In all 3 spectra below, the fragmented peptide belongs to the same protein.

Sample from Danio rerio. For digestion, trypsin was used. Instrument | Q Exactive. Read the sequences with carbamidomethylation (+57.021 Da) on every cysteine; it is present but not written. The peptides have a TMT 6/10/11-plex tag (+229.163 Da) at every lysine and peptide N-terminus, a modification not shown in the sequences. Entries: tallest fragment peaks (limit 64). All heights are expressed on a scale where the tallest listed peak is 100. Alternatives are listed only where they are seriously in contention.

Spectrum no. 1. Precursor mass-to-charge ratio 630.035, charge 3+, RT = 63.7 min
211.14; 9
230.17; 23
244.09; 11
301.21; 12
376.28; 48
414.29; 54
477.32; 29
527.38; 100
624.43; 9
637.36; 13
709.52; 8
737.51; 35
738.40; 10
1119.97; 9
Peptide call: ALLPIVDQATCTK 0.99
Interpreted peaks: 211.14 is LP internal | 230.17 is intact tag | 244.09 is DQ internal | 301.21 is b1 | 376.28 is y1 | 414.29 is b2 | 477.32 is y2 | 527.38 is b3 | 624.43 is b4 | 637.36 is y3 | 709.52 is a5 | 737.51 is b5 | 738.40 is y4

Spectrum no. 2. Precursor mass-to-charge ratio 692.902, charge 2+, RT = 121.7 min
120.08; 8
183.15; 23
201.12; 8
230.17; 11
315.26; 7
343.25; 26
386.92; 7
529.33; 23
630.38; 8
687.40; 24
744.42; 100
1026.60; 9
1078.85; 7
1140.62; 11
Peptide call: LWTGGPIADIL 0.99
Interpreted peaks: 230.17 is intact tag | 315.26 is a1 | 343.25 is b1 | 529.33 is b2 | 630.38 is b3 | 687.40 is b4 | 744.42 is b5 | 1140.62 is b9

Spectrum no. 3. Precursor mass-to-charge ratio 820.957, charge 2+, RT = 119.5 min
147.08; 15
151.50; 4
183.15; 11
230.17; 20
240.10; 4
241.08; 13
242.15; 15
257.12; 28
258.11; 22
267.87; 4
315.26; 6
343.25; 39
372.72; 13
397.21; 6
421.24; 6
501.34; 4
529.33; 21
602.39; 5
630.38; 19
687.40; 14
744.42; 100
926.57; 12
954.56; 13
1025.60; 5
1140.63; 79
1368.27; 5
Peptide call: LWTGGPIADILQQ 0.99
Interpreted peaks: 147.08 is y1 | 230.17 is intact tag | 242.15 is LQ internal | 257.12 is y2-H2O | 258.11 is y2-NH3 | 315.26 is a1 | 343.25 is b1 | 397.21 is PIAD internal | 501.34 is a2 | 529.33 is b2 | 602.39 is a3 | 630.38 is b3 | 687.40 is b4 | 744.42 is b5 | 926.57 is a7 | 954.56 is b7 | 1025.60 is b8 | 1140.63 is b9

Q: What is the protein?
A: pancreatic elastase II (ela2, F1Q5I4).

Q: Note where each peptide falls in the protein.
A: LWTGGPIADIL (160-170), LWTGGPIADILQQ (160-172), ALLPIVDQATCTK (173-185).

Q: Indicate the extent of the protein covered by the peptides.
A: 26 of 266 residues covered (10%).